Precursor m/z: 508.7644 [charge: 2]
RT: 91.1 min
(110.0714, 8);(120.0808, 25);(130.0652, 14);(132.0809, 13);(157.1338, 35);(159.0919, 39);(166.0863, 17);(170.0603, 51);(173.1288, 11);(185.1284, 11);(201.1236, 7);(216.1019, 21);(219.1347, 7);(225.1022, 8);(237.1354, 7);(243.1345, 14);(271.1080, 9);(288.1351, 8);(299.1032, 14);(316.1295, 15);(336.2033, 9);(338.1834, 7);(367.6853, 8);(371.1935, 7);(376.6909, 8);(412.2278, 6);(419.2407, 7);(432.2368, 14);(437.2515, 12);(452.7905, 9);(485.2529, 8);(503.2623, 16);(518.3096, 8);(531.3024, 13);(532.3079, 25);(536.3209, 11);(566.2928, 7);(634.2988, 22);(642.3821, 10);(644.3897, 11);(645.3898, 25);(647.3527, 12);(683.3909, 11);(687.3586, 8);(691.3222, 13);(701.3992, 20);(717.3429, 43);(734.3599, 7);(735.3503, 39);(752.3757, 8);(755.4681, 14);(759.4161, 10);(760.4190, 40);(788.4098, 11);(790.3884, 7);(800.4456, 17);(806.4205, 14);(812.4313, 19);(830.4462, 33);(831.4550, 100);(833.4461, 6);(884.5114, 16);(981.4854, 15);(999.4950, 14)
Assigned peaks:
  166.09 y1
  503.26 y4
  701.40 y6
  830.45 y7
  316.13 b2
  752.38 b6
  376.69 b6^2
  485.25 y4-18
  683.39 y6-18
  812.43 y7-18
  734.36 b6-18
  367.69 b6-18^2
  288.14 a2
  336.20 int VVH
  338.18 int VHT
  437.25 int VVHT
  110.07 imm. H
  120.08 imm. F
  159.09 imm. W
Peptide: WEVVHTVF, confident
Modifications: none; Precursor mass error: +1.5 ppm; Matched intensity: 26%; Bond coverage: 5 of 7; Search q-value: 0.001; Source protein: Hemicentin-1 (HMCN1, Q96RW7); Protein positions: 4-11; Protein's organism: Homo sapiens

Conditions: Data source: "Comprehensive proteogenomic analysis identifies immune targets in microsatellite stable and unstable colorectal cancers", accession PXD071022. The sample originates from Homo sapiens. A protease was not used on the sample before the peptides were measured. The mass spectrometer was Orbitrap Ascend.